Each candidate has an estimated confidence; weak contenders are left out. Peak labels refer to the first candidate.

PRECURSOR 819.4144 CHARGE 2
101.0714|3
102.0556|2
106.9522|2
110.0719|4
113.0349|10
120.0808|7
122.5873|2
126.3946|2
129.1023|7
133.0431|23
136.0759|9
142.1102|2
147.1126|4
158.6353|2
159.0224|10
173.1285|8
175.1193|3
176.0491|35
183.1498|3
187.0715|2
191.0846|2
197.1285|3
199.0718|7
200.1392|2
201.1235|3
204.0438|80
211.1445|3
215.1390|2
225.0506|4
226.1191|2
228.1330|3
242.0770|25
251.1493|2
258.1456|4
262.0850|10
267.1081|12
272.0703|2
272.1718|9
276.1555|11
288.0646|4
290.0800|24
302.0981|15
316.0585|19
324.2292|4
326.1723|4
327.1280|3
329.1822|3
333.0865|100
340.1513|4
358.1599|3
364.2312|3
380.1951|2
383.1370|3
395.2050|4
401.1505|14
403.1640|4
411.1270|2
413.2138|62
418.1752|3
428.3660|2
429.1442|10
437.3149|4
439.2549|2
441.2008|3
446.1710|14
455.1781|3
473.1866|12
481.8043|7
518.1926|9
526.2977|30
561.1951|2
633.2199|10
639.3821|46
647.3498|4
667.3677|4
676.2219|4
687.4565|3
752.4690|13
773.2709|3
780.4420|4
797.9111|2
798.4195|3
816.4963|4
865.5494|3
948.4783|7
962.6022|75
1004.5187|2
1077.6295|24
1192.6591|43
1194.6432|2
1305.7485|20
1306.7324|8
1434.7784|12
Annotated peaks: 102.0556 -> imm. E, 110.0719 -> imm. H, 129.1023 -> y1-H2O, 133.0431 -> imm. C(cam), 147.1126 -> y1, 176.0491 -> a1, 183.1498 -> internal PL-CO, 204.0438 -> b1, 211.1445 -> internal PL, 251.1493 -> internal IH, 258.1456 -> y2-H2O, 267.1081 -> internal HE, 276.1555 -> y2, 324.2292 -> internal PLI, 326.1723 -> internal DPL, 333.0865 -> b2, 340.1513 -> internal ELD-H2O, 358.1599 -> internal ELD, 364.2312 -> internal LIH, 380.1951 -> internal IHE, 395.2050 -> y3-H2O, 413.2138 -> y3, 418.1752 -> a3, 437.3149 -> internal PLIL, 439.2549 -> internal DPLI, 441.2008 -> internal LDDP, 446.1710 -> b3, 473.1866 -> internal ELDD, 481.8043 -> y8++, 526.2977 -> y4, 561.1951 -> b4, 639.3821 -> y5, 676.2219 -> b5, 687.4565 -> internal PLILIH, 752.4690 -> y6, 773.2709 -> b6, 865.5494 -> y7, 962.6022 -> y8, 1077.6295 -> y9, 1192.6591 -> y10, 1305.7485 -> y11, 1434.7784 -> y12
Best match: (carb)-C(cam)ELDDPLILIHEK
Confidence: probable
Runners-up: none
Modifications: carbamylation on the N-terminus and carbamidomethylation on C1; Elemental formula: C71H116N18O24S; Mass error: +0.7 ppm; Explained intensity: 70%; Cleavages seen: 12 of 12; Residues the ladder does not order: none

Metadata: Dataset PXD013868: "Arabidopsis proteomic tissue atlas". The sample under study is from Arabidopsis thaliana. Sample details: strain: Columbia-0; genotype: wild type. Proteins were cut into peptides with trypsin. Recorded with HCD fragmentation (instrument: Q Exactive HF).